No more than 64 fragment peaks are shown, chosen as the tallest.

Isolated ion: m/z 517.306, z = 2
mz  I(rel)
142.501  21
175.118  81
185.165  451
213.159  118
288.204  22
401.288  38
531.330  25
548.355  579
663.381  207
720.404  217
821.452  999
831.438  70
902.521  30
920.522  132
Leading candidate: IVTGN(+0.98)FILR, probability 99%
Source protein: F-box only protein 22 (FBXO22, Q8NEZ5); Order not fixed by the main ion series: none
Peak annotations:
| m/z | ion |
|---|---|
| 821.452 | y7 |
| 548.355 | y4 |
| 185.165 | a2 |
| 720.404 | y6 |
| 663.381 | y5 |
| 920.522 | y8 |
| 213.159 | b2 |
| 175.118 | y1 |
| 401.288 | y3 |
| 902.521 | y8-H2O |
| 531.330 | y4-NH3 |
| 288.204 | y2 |

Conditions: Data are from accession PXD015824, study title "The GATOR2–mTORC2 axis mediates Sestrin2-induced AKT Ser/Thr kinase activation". The origin of the sample is Homo sapiens. Recorded for this sample: strain: HepG2; material: cell lysate; extract: anti-Flag pull-down; time: 24 h after adenovirus. The protein sample was treated with trypsin for digestion. Instrument: Orbitrap Fusion (fragmentation by HCD).